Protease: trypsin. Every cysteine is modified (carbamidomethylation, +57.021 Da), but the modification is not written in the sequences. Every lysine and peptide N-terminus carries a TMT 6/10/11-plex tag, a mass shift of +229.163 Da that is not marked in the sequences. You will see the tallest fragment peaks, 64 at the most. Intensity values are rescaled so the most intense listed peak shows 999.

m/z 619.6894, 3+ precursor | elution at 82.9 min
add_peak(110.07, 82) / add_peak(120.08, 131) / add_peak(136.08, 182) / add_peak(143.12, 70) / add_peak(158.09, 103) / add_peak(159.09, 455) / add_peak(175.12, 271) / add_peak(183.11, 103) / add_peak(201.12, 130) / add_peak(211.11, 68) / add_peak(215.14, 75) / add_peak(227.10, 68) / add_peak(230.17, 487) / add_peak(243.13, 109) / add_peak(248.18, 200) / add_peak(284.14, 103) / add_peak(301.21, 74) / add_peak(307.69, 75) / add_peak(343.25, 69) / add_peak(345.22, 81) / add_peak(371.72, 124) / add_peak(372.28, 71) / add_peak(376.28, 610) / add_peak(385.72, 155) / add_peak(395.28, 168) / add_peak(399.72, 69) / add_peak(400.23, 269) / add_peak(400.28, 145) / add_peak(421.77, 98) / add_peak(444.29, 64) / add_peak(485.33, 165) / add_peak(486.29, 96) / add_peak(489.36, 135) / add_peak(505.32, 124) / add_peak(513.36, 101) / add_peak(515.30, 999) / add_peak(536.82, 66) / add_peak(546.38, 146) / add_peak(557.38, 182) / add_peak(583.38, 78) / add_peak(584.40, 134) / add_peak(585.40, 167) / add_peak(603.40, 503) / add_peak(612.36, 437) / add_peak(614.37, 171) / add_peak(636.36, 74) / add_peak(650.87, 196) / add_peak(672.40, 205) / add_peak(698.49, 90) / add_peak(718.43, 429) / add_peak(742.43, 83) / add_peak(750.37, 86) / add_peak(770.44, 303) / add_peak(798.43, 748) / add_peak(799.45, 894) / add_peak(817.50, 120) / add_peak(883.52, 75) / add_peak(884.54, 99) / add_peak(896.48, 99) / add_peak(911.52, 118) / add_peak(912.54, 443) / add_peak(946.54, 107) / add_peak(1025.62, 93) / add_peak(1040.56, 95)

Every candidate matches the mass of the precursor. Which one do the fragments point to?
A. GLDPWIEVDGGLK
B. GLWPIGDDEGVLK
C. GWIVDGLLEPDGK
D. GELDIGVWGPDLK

Result: A, GLDPWIEVDGGLK.

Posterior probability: 99%
Marked peaks: W immonium 159.09, internal IE-CO 215.14, cleaved tag 230.17, internal IE 243.13, internal PW 284.14, a2 372.28, y1 376.28, b2 400.28, y2 489.36, b3 515.30, y3 546.38, y4 603.40, b4 612.36, y5 718.43, a5 770.44, b5 798.43, y6 817.50, a6 883.52, b6 911.52, y7 946.54, b7 1040.56